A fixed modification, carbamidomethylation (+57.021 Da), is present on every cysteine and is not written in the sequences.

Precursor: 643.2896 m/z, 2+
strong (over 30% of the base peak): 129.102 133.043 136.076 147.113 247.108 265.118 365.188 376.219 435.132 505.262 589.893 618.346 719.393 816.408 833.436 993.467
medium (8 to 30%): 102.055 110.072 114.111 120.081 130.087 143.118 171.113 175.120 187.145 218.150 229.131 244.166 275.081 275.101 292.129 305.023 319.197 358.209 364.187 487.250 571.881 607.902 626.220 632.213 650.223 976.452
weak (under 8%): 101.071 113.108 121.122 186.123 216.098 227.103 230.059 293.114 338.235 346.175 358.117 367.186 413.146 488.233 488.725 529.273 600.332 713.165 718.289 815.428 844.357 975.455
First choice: EYCNTIEGTAK
Conf.: 0.99
Other possibilities: none close
Modifications: only the fixed ones
Formula: C53H84N14O21S
Precursor error: -0.8 ppm
Share of listed intensity explained: 62%
Measured neutral mass: 1284.565 Da
Order taken from the database: E1-Y2
Matched peaks:
a1	102.055
y1-H2O	129.102
y1-NH3	130.087
imm C(cam)	133.043
imm Y	136.076
y1	147.113
NT internal	216.098
y2	218.150
a2	265.118
CN internal	275.081
b2-H2O	275.101
b2	293.114
y3	319.197
y4-H2O	358.209
y4	376.219
b3-H2O	435.132
y5-H2O	487.250
y5-NH3	488.233
y9-NH3++	488.725
y5	505.262
y6-H2O	600.332
y6	618.346
b5-H2O	650.223
y7	719.393
y8-H2O	815.428
y8-NH3	816.408
y8	833.436
y9-H2O	975.455
y9	993.467

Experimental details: The specimen is from Homo sapiens. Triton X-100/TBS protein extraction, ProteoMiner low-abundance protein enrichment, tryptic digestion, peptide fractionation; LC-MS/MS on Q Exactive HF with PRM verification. Conditions of this sample: material: kidney tissue; method: LC-MS/MS, Q Exactive HF. Method used for fragmentation: HCD.